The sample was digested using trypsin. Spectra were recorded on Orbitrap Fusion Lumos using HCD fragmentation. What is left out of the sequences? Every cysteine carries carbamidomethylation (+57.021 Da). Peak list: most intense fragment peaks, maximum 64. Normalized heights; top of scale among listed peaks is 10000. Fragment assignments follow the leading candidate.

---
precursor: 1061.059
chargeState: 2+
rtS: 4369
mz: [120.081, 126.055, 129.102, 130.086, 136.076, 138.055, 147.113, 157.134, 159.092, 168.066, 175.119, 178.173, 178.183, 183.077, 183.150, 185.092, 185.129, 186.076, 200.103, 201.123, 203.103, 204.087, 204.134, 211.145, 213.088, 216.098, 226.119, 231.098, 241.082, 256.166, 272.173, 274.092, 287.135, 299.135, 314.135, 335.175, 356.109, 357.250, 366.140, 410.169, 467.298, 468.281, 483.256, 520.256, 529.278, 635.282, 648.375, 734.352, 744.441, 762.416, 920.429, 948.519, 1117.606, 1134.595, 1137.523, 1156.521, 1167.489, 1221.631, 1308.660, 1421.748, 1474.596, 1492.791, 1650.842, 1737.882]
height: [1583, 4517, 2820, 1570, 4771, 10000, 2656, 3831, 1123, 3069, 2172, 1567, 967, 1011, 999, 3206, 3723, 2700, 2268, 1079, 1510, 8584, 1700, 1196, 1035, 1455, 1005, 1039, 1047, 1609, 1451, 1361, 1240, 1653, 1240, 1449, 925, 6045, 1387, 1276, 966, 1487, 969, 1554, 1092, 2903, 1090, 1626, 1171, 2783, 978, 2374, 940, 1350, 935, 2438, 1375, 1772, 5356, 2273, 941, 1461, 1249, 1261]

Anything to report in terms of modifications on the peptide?
No modification to report.

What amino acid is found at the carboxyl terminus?
That is lysine (K).

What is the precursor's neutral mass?
2120.103 Da, where the mass equals 2 times (m/z − 1.00728).

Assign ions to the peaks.
y1-H2O+ = 129.10, y1-NH3+ = 130.09, immonium Y = 136.08, y1+ = 147.11, a2+ = 157.13, immonium W = 159.09, b2+ = 185.13, b3+ = 256.17, AQS internal = 287.14, y3+ = 357.25, y4-H2O+ = 467.30, y4-NH3+ = 468.28, y5+ = 648.38, y6+ = 762.42, y8+ = 948.52, y9+ = 1134.60, y10+ = 1221.63, y11+ = 1308.66, y12+ = 1421.75, y13+ = 1492.79, y15+ = 1650.84, y16+ = 1737.88

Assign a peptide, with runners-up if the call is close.
AIAQSGTAISSWSVNYQPLK, 99%

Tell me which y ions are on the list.
y1, y3, y5, y6, y8, y9, y10, y11, y12, y13, y15 and y16.